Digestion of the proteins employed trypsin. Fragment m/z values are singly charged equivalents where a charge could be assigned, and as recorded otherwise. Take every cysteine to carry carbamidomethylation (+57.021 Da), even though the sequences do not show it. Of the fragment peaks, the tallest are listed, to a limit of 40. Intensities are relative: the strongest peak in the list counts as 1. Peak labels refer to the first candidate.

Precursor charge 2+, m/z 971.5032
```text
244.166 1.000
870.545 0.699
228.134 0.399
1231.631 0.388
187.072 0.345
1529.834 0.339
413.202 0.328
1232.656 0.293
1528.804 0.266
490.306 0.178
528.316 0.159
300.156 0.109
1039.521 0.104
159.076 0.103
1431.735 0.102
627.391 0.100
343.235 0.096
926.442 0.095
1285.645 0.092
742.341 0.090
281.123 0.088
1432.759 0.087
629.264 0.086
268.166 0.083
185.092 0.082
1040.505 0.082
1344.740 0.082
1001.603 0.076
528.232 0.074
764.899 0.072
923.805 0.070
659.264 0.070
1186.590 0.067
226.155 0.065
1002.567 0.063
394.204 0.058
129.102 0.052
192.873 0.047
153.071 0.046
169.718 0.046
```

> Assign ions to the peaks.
{"244.166": "y2", "343.235": "y3", "490.306": "y4", "870.545": "y8", "1001.603": "y9", "1231.631": "y11", "1344.740": "y12", "1431.735": "y13", "1528.804": "y14", "764.899": "y14++", "187.072": "b2", "300.156": "b3", "129.102": "y1-H2O", "226.155": "y2-H2O", "159.076": "a2", "185.092": "internal PS", "228.134": "internal IN", "268.166": "internal PVA", "413.202": "internal PSID", "528.232": "internal PSIDD", "528.316": "internal PVAIF", "627.391": "internal PVAIFV"}

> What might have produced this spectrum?
GEINPSIDDMPVAIFVPK (firm, 99%)

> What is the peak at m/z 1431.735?
m/z 1431.735 corresponds to y13, i.e. the last 13 residues (SIDDMPVAIFVPK), charge 1+.

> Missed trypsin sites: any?
Missed sites: 0.

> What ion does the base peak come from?
The m/z 244.166 peak is y2, meaning the last 2 residues (PK), charge 1+.

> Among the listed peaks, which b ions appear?
b2 and b3.